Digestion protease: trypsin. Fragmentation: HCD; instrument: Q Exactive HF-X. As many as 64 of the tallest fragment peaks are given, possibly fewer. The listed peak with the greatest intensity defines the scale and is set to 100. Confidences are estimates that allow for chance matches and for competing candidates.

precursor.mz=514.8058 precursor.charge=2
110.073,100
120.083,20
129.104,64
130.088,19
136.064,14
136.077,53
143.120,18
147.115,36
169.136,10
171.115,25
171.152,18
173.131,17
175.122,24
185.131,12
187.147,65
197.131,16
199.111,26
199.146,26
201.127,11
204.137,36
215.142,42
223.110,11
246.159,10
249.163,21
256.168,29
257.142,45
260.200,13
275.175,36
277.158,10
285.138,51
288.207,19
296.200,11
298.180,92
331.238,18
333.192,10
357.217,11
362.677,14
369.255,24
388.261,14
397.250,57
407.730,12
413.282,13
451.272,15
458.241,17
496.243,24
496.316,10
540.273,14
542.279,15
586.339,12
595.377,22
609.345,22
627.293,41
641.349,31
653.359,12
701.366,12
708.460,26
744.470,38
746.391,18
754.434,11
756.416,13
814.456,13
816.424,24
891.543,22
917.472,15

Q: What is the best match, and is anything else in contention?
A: HFSGLVIAGK - almost certain

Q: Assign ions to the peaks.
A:
| m/z | ion |
|---|---|
| 147.115 | y1 |
| 204.137 | y2 |
| 275.175 | y3 |
| 388.261 | y4 |
| 744.470 | y8 |
| 891.543 | y9 |
| 285.138 | b2 |
| 542.279 | b5 |
| 641.349 | b6 |
| 754.434 | b7 |
| 129.104 | y1-H2O |
| 130.088 | y1-NH3 |
| 257.142 | a2 |
| 357.217 | int. SGLV |
| 110.073 | imm H |
| 120.083 | imm F |

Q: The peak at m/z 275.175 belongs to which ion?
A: m/z 275.175 represents y3, namely the last 3 residues (AGK), charge 1+.

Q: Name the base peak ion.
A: m/z 110.073 is assigned as imm H, that is, the immonium ion of histidine.

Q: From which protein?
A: Haloacid dehalogenase-like hydrolase (RAK27_14195, A0AAW9KCF9, Carnobacterium maltaromaticum), residues 179 to 188.